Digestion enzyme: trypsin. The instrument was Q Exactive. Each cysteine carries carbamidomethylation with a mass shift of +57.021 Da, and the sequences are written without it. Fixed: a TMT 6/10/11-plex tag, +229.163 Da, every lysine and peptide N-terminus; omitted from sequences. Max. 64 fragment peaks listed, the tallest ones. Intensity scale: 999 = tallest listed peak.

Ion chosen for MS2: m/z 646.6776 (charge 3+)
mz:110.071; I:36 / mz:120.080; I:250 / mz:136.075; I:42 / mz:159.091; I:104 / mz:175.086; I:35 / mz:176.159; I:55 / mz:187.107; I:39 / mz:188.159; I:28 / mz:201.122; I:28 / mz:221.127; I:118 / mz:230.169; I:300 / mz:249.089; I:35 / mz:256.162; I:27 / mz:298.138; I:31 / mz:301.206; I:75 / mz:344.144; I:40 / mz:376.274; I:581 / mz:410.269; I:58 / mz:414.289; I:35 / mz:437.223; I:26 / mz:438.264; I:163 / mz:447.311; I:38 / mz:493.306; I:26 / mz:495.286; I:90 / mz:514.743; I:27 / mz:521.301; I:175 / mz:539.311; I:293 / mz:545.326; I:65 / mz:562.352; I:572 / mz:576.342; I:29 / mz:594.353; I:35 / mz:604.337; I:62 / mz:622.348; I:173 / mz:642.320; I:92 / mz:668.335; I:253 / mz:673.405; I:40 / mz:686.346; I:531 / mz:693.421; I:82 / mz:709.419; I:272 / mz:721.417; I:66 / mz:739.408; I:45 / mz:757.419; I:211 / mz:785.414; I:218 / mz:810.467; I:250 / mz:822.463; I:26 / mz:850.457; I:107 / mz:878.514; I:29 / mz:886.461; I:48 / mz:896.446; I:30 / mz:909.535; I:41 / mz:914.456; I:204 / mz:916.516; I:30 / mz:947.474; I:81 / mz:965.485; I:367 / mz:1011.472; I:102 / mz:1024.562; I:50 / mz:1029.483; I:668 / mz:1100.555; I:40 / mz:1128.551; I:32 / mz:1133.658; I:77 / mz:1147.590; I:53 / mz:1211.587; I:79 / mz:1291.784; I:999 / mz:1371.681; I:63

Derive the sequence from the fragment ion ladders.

Precursor neutral mass is 1937.011 Da (m/z 646.6776, charge state 3+).

y series, C-terminal end first, starting from the mass of water plus a proton (19.018):
y1 376.274: +357.256 = K(+229.16)
y2 562.352: +186.078 = W
y3 709.419: +147.067 = F
y4 810.467: +101.048 = T
y5 909.535: +99.068 = V
y6 1024.562: +115.027 = D
Remainder from the last y ion to MH+: 913.46 = a gap that this step does not resolve

Reading the b ions from the N-terminus, with a proton (1.007) as the start:
b1 301.206: +300.199 = A with the terminal +229.16
b2 438.264: +137.058 = H
b3 539.311: +101.047 = T
b4 686.346: +147.035 = M(+15.99)
b5 785.414: +99.068 = V
b6 914.456: +129.042 = E
b7 1029.483: +115.027 = D
b8 1128.551: +99.068 = V

AHTM[Oxidation]VEDVTFWK is the matched peptide, and its calculated mass is 1937.012 Da.

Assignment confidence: firm, 99%
Interpreted peaks:
y1: 376.274
y2: 562.352
y3: 709.419
y4: 810.467
y5: 909.535
y6: 1024.562
b1: 301.206
b2: 438.264
b3: 539.311
b4: 686.346
b5: 785.414
b6: 914.456
b7: 1029.483
b8: 1128.551
y2-NH3: 545.326
b3-H2O: 521.301
b4-CH4SO: 622.348
b4-H2O: 668.335
b5-CH4SO: 721.417
b6-CH4SO: 850.457
b6-H2O: 896.446
b7-CH4SO: 965.485
b7-H2O: 1011.472
b9-H2O: 1211.587
a2: 410.269
a5: 757.419
a6: 886.461
a8: 1100.555
int VT: 201.122
int TM[Oxidation]: 249.089
int VED: 344.144
H immonium: 110.071
F immonium: 120.080
W immonium: 159.091
tag ion: 230.169